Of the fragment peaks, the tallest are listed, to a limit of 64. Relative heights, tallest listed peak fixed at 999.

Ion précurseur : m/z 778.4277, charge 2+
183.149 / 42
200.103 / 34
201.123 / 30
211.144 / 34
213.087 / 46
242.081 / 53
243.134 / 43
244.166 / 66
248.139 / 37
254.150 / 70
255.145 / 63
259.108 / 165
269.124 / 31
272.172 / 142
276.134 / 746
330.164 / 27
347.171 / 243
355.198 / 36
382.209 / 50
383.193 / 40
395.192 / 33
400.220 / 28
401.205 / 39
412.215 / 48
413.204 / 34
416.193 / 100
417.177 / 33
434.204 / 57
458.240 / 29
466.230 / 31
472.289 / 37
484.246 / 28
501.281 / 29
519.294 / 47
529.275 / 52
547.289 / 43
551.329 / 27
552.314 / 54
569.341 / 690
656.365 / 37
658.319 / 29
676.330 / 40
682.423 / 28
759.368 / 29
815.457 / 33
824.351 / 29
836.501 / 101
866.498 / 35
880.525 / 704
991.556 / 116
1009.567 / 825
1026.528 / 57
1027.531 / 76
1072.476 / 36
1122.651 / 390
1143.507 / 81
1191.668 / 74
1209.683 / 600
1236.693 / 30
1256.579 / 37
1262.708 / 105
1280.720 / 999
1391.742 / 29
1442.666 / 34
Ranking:
1. FQASLETPIPSLPR - 99%
Formula: C71H114N18O21 | Monoisotopic mass: 1554.8406 Da | Protein match: Putative transporter protein (CTHT_0004080, G0RZT1) | Protein positions: 619-632 | Organism: Chaetomium thermophilum | Measured neutral mass: 1554.841 Da | Stretches of unproven order: F1-Q2, T7-P8, S11-L12, P13-R14
Peak labels: 183.149 = internal PI-CO | 200.103 = internal QA | 201.123 = internal SL | 211.144 = internal PI | 243.134 = internal LE | 248.139 = a2 | 255.145 = y2-NH3 | 259.108 = b2-NH3 | 272.172 = y2 | 276.134 = b2 | 330.164 = internal SLE | 347.171 = b3 | 400.220 = internal QASL | 401.205 = internal ASLE | 416.193 = b4-H2O | 417.177 = b4-NH3 | 434.204 = b4 | 472.289 = y4 | 519.294 = a5 | 529.275 = b5-H2O | 547.289 = b5 | 551.329 = y5-H2O | 552.314 = y5-NH3 | 569.341 = y5 | 658.319 = b6-H2O | 676.330 = b6 | 682.423 = y6 | 759.368 = b7-H2O | 880.525 = y8 | 991.556 = y9-H2O | 1009.567 = y9 | 1122.651 = y10 | 1191.668 = y11-H2O | 1209.683 = y11 | 1262.708 = y12-H2O | 1280.720 = y12 | 1391.742 = y13-NH3

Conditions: The sample derives from Thermochaetoides thermophila. Sample details: material: purified mitochondrial complex I. enzyme=trypsin. Recorded with HCD fragmentation (instrument: Orbitrap Fusion Lumos).